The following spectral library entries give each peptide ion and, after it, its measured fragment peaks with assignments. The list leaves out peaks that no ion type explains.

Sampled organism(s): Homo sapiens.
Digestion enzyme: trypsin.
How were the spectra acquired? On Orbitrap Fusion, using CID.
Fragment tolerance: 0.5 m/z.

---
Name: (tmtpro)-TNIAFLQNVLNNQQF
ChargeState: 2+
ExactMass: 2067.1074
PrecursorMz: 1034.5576
mzs: [406.27,520.33,536.25,632.35,633.42,634.42,650.30,651.28,704.45,705.43,746.44,763.37,764.31,851.55,852.52,862.45,863.37,959.52,964.65,965.61,976.46,977.52,1087.51,1092.68,1104.62,1105.62,1200.60,1206.73,1207.73,1217.72,1218.65,1305.80,1306.77,1347.69,1348.74,1364.72,1365.79,1401.80,1418.89,1419.84,1435.77,1436.80,1532.88,1533.89,1647.00,1647.94,1662.89,1774.97]
intensities: [0.102,0.089,0.137,0.059,0.377,0.135,0.281,0.082,0.493,0.208,0.114,0.573,0.262,0.568,0.282,0.139,0.069,0.062,0.556,0.357,0.424,0.337,0.100,0.647,0.310,0.231,0.106,0.182,0.166,0.330,0.254,1.000,0.805,0.075,0.077,0.325,0.263,0.073,0.649,0.666,0.235,0.147,0.274,0.284,0.154,0.125,0.062,0.103]
ion: ["b1","b2","y4","y5-H2O","b3","b3 M+1","y5","y5 M+1","b4","b4 M+1","y6-NH3","y6","y6 M+1","b5","b5 M+1","y7","y7 M+1","y8-NH3","b6","b6 M+1","y8","y8 M+1","y9-NH3","b7","y9","y9 M+1","y10-NH3","b8","b8 M+1","y10","y10 M+1","b9","b9 M+1","y11-NH3","y11-NH3 M+1","y11","y11 M+1","b10-NH3","b10","b10 M+1","y12","y12 M+1","b11","b11 M+1","b12","b12 M+1","y14","b13"]
Estimated confidence: very strong, 99%

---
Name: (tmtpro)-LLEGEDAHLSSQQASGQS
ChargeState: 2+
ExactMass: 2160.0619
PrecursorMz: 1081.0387
mzs: [418.30,531.37,559.23,577.24,641.98,660.46,705.44,774.32,846.54,857.08,879.44,892.53,936.13,961.58,962.68,964.58,992.54,1028.62,1032.64,1033.69,1072.30,1129.57,1130.65,1141.70,1169.69,1170.56,1183.65,1200.62,1201.59,1282.78,1283.80,1315.58,1351.76,1369.84,1370.75,1438.87,1456.82,1501.72,1502.64,1584.89,1630.74,1743.85]
intensities: [0.070,0.050,0.040,0.042,0.082,0.110,0.036,0.034,0.122,0.337,0.091,0.522,0.245,0.464,0.078,0.115,0.068,1.000,0.224,0.054,0.147,0.094,0.035,0.068,0.316,0.102,0.033,0.251,0.065,0.382,0.107,0.067,0.081,0.117,0.032,0.063,0.067,0.125,0.042,0.088,0.039,0.068]
ion: ["b1","b2","y6-H2O","y6","b9++","b3","y7","y8-H2O","b5","b13++","y9","b14++","b15++","b6","b6 M+1","b16++","y10","b17++","b7","b7 M+1","p-H2O++","y11","y11 M+1","a8","b8","b8 M+1","y12-NH3","y12","y12 M+1","b9","b9 M+1","y13","b10-H2O","b10","b10 M+1","b11-H2O","b11","y15","y15 M+1","b12","y16","y17"]
Estimated confidence: very strong, 99%